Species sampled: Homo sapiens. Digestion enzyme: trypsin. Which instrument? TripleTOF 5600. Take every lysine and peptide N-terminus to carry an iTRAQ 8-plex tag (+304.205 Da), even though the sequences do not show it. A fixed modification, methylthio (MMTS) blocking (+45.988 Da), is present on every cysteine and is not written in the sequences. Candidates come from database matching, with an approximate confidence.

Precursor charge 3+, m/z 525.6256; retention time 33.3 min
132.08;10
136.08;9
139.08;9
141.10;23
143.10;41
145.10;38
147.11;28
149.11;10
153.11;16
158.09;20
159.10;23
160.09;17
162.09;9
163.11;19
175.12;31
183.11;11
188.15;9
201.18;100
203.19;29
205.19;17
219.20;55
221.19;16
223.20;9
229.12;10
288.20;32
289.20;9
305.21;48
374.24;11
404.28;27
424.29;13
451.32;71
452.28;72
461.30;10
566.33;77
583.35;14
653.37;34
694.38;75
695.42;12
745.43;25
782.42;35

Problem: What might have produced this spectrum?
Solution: FNQVESDK
Certainty: 99%

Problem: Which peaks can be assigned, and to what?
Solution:
451.32 → y1
653.37 → y3
782.42 → y4
452.28 → b1
566.33 → b2
694.38 → b3
424.29 → a1
305.21 → whole tag

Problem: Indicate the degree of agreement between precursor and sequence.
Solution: Using the theoretical m/z of 525.6260, one obtains an error of -0.7 ppm.

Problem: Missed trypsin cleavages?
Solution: Missed cleavages: none.

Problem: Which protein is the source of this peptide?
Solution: Polypeptide N-acetylgalactosaminyltransferase 2 (GALNT2, Q10471), residues 104 to 111.